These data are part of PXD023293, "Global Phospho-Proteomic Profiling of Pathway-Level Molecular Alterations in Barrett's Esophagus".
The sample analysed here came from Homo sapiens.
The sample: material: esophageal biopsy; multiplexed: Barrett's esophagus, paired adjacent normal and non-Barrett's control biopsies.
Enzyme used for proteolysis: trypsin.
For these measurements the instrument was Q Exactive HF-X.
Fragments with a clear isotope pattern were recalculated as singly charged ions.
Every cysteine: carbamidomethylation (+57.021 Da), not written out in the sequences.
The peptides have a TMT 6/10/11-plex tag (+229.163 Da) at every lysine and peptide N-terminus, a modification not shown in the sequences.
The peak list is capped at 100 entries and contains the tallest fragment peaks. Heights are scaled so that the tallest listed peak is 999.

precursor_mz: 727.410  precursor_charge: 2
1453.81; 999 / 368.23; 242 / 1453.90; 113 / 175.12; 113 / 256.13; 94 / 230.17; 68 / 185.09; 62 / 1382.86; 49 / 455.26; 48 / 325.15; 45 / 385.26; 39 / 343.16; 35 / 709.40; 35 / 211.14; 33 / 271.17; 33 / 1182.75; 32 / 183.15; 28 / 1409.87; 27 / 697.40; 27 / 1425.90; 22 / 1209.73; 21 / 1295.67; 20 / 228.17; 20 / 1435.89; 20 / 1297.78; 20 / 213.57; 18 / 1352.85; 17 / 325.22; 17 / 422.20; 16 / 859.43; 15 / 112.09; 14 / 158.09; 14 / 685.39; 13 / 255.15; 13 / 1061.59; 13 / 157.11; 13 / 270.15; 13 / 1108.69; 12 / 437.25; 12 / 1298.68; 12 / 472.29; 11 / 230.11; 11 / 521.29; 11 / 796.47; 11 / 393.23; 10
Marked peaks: y1 +R 175.12 | y3 +LP 385.26 | y8 796.47 | y10 +HQ 1061.59 | b1 +Y 393.23 | b6 859.43 | y1-H2O 157.11 | y1-NH3 158.09 | y2-NH3 255.15 | y3-NH3 368.23 | p 1453.81 | R-NH3 immonium 112.09 | whole tag 230.17
Interpretation: YHQGSGPILPR [very high, 98%]
Molecular formula: C63[13C]4H105N18[15N]O17; Matched intensity: 62%; Bonds covered: 5 of 10; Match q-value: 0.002; Source protein: Kallikrein-10 (KLK10, O43240); Taxon: Homo sapiens; Observed mass: 1452.805 Da; Order not fixed by the main ion series: H2-Q3, G4-G6, P7-I8, L9-P10